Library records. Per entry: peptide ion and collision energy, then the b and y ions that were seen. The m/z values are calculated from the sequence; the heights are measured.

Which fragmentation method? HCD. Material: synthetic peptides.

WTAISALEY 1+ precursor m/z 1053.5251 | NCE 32
359.171[999] [b3]
288.134[560] [b2]
630.325[536] [b6]
472.255[341] [b4]
559.287[244] [b5]
743.409[244] [b7]
311.124[122] [y2]
872.451[97] [b8]
424.208[73] [y3]

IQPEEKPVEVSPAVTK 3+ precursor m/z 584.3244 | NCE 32
755.412[999] [y14^2+]
242.150[729] [b2]
1026.583[599] [y10]
248.160[270] [y2]
515.319[260] [y5]
602.351[190] [y6]
701.419[100] [y7]
147.113[90] [y1]
830.462[90] [y8]
577.843[80] [y11^2+]
642.364[80] [y12^2+]
513.795[70] [y10^2+]
347.229[60] [y3]
706.885[50] [y13^2+]
929.530[30] [y9]
1154.678[30] [y11]
301.679[20] [y6^2+]
418.266[20] [y4]
1283.721[20] [y12]

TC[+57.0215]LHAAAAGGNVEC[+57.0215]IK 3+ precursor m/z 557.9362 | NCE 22
549.270[999] [y4]
512.735[487] [b11^2+]
876.424[414] [y8]
648.339[366] [y5]
398.692[341] [b8^2+]
725.340[341] [b7]
796.377[341] [b8]
562.269[317] [b12^2+]
363.174[292] [b7^2+]
427.203[195] [b9^2+]
762.381[195] [y6]
819.403[195] [y7]
1024.463[195] [b11]
438.716[171] [y8^2+]
474.234[171] [y9^2+]
147.113[146] [y1]
420.228[146] [y3]
455.714[146] [b10^2+]
654.303[146] [b6]
853.398[146] [b9]
910.420[146] [b10]
327.655[122] [b6^2+]
381.694[122] [y6^2+]
410.205[97] [y7^2+]
705.862[97] [y14^2+]
262.086[73] [b2]
324.673[73] [y5^2+]
947.461[73] [y9]
260.197[49] [y2]
509.753[49] [y10^2+]
512.229[49] [b4]
583.266[49] [b5]
626.791[49] [b13^2+]
706.806[49] [b14^2+]
1018.499[24] [y10]

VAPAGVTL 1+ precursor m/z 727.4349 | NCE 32
557.329[999] [y6]
396.224[410] [b5]
495.293[330] [b6]
233.150[160] [y2]
268.166[90] [b3]
628.366[80] [y7]
339.203[50] [b4]
596.340[50] [b7]
171.113[30] [b2]

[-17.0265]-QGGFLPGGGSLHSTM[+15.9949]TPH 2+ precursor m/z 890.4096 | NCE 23
647.796[999] [y13^2+]
1294.584[380] [y13]
373.151[290] [b4]
253.130[140] [y2]
486.235[120] [b5]
704.338[90] [y14^2+]
1527.690[70] [b16]
826.351[60] [y7]
689.292[50] [y6]
1091.527[40] [b12]
1197.532[40] [y12]
354.177[30] [y3]
1140.510[30] [y11]
156.077[20] [y1]
602.260[20] [y5]
1026.467[20] [y9]
1083.489[20] [y10]
501.213[10] [y4]
777.872[10] [y15^2+]
806.383[10] [y16^2+]
1178.559[10] [b13]
1279.607[10] [b14]
1426.642[10] [b15]

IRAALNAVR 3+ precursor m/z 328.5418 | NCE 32
412.267[999] [b4]
175.119[559] [y1]
459.267[400] [y4]
345.224[370] [y3]
341.230[310] [b3]
274.187[290] [y2]
270.192[230] [b2]
525.351[190] [b5]
639.394[100] [b6]
435.767[30] [y8^2+]

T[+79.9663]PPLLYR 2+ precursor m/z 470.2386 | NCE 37
661.403[999] [y5]
564.350[380] [y4]
175.119[170] [y1]
379.732[120] [y6^2+]
451.266[120] [y3]
758.456[120] [y6]
331.205[110] [y5^2+]
338.182[60] [y2]

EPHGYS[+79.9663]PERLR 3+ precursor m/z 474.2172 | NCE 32
335.703[999] [y5^2+]
175.119[210] [y1]
529.245[120] [y8^2+]
222.656[100] [y3^2+]
288.203[60] [y2]
597.774[60] [y9^2+]
670.399[50] [y5]
227.103[30] [b2]
364.162[30] [b3]
444.304[30] [y3]
287.177[20] [y4^2+]
419.203[20] [y6^2+]

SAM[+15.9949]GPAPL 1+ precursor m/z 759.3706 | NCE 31
229.155[999] [y2]
531.223[290] [b6]
454.266[210] [y5]
397.245[190] [y4]
601.301[170] [y6]
363.133[130] [b4]
306.112[90] [b3]
460.186[70] [b5]
300.192[60] [y3]

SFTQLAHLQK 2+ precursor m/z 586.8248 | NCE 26
469.775[999] [y8^2+]
938.542[679] [y8]
596.352[579] [y5]
709.436[450] [y6]
235.108[420] [b2]
525.314[310] [y4]
837.494[310] [y7]
1026.537[270] [b9]
147.113[210] [y1]
388.255[180] [y3]
336.155[160] [b3]
898.478[160] [b8]
543.309[140] [y9^2+]
275.171[120] [y2]
785.394[120] [b7]
577.298[100] [b5]
464.214[70] [b4]
419.251[60] [y7^2+]
648.335[60] [b6]

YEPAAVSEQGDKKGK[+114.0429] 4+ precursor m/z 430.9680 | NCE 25
545.778[999] [y9^2+]
476.920[849] [y13^3+]
630.831[380] [y11^2+]
532.240[330] [b5]
293.113[280] [b2]
595.312[260] [y10^2+]
666.349[260] [y12^2+]
437.741[90] [y7^2+]
461.203[70] [b4]
746.416[70] [y6]
373.711[50] [y6^2+]
502.262[50] [y8^2+]
287.687[40] [y4^2+]
318.177[30] [y2]